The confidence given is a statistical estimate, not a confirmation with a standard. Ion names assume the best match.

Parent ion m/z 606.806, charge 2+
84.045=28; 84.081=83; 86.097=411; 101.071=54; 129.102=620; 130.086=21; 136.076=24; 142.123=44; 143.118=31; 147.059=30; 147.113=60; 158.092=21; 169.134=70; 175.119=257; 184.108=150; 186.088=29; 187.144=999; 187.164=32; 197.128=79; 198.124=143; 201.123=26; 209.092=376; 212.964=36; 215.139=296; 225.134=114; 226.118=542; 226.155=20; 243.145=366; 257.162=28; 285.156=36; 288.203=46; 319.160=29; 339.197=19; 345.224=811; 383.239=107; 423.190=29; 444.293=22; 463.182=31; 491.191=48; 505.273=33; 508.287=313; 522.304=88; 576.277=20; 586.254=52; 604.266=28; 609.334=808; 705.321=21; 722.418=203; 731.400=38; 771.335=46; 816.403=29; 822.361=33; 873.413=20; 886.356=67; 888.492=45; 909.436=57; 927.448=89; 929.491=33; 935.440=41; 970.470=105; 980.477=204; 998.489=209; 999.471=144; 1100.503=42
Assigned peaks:
mz,ion
175.12,y1
288.20,y2
345.22,y3
508.29,y4
609.33,y5
722.42,y6
873.41,y7
970.47,y8
243.15,b2
491.19,b4
705.32,b6
158.09,y1-NH3
225.13,b2-H2O
226.12,b2-NH3
187.14,IT-CO internal
197.13,IT-H2O internal
215.14,IT internal
226.16,KP internal
463.18,PC[+47.9847]IT internal
84.08,imm(K-NH3)
86.10,imm(L/I)
136.08,imm(Y)
Interpretation: NKPC[+47.9847]ITYGLR
Confidence: very likely, 90%
Could also be: none
Mods: trioxidation on C4 | Elemental formula: C51H85N15O17S | Calculated mass: 1211.5969 Da | Matched intensity: 63% | Bonds covered: 8 of 9 | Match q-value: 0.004 | Protein: Cytosolic non-specific dipeptidase (CNDP2, Q3ZC84) | Protein positions: 202-211 | Organism: Bos taurus | Observed mass: 1211.597 Da | Stretches of unproven order: N1-K2

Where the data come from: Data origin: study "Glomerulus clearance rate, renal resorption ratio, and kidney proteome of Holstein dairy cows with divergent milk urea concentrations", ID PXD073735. Biological source: Bos taurus. Cleaved with trypsin. Spectra from Q Exactive HF.